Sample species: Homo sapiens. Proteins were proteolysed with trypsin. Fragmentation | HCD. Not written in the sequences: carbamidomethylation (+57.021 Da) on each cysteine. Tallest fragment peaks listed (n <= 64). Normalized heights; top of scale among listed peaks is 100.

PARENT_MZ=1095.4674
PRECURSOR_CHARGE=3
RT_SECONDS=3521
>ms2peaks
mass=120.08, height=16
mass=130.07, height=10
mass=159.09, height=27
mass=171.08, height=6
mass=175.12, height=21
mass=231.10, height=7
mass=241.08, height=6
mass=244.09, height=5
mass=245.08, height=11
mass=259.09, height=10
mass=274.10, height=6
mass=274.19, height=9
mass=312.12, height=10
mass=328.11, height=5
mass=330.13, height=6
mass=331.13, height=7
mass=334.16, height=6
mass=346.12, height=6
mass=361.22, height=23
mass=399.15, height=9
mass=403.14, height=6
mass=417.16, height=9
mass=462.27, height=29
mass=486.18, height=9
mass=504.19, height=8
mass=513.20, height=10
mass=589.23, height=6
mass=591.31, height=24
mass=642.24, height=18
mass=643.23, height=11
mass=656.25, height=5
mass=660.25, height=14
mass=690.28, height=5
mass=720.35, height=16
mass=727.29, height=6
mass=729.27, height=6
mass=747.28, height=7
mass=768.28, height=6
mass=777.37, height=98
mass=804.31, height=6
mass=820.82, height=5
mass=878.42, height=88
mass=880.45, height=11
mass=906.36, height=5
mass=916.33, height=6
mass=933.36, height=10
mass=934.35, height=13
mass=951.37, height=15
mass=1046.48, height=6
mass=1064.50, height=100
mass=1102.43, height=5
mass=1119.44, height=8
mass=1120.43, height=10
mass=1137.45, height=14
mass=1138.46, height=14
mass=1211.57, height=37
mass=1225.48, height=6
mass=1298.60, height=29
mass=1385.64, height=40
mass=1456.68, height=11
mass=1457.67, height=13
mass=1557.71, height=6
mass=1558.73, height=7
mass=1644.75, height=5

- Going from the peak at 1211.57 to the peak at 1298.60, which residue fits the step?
  Gap: 87.03 | Match: serine (S) | Residue mass: 87.03

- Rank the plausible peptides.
  EEASNESGFWSADETSTASSFWTGEETSVR - 99%

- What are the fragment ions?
  imm(F) = 120.08, imm(W) = 159.09, y1 = 175.12, a2 = 231.10, b2-H2O = 241.08, internal-NE = 244.09, internal-DE = 245.08, b2 = 259.09, y2 = 274.19, b3-H2O = 312.12, internal-DET-H2O = 328.11, b3 = 330.13, internal-SNE = 331.13, internal-FW = 334.16, internal-DET = 346.12, y3 = 361.22, b4-H2O = 399.15, internal-SADE = 403.14, b4 = 417.16, y4 = 462.27, b5-H2O = 513.20, y5 = 591.31, b6-H2O = 642.24, b6 = 660.25, y6 = 720.35, b7-H2O = 729.27, b7 = 747.28, y7 = 777.37, b8 = 804.31, y8 = 878.42, b9-H2O = 933.36, b9-NH3 = 934.35, b9 = 951.37, y9-H2O = 1046.48, y9 = 1064.50, b10-H2O = 1119.44, b10-NH3 = 1120.43, b10 = 1137.45, b10 iso1 = 1138.46, y10 = 1211.57, y11 = 1298.60, y12 = 1385.64, y13 = 1456.68, y14 = 1557.71, y15 = 1644.75

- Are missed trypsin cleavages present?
  The peptide contains none.

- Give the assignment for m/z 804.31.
  For m/z 804.31, the assignment is b8: the first 8 residues (EEASNESG), charge 1+.